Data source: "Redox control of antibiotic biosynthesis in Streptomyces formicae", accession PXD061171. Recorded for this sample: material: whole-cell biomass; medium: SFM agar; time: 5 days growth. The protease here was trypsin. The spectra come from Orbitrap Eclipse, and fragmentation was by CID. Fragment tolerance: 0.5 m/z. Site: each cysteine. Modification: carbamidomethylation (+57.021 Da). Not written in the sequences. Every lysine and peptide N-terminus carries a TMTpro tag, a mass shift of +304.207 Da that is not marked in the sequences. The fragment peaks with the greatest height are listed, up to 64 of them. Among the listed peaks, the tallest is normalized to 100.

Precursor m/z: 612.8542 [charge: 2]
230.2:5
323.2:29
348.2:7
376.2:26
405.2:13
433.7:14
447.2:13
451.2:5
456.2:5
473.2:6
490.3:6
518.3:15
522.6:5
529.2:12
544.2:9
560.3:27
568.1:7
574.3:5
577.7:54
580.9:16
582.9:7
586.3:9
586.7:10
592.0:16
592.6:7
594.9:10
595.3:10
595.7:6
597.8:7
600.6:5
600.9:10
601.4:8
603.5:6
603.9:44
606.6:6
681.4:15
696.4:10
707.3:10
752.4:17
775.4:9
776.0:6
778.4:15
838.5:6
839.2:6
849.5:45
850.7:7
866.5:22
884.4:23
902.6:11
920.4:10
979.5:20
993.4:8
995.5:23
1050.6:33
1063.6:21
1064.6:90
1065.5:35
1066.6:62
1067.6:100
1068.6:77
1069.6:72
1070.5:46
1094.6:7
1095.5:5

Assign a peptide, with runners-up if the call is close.
#1 AAAYAGGLAR: 0.99

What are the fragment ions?
849.5  y9
603.9  precursor-H2O^2
1050.6  b9
376.2  b1
866.5  b7
979.5  b8
752.4  b5
518.3  b3
681.4  b4
778.4  y8
447.2  b2
707.3  y7
544.2  y6
850.7  y9 isotope
348.2  a1
490.3  a3
473.2  y5
838.5  a7
456.2  y5-NH3

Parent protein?
UspA domain-containing protein (KY5_7413c, A0A291QL49), residues 32 to 41.

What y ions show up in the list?
y5, y6, y7, y8 and y9.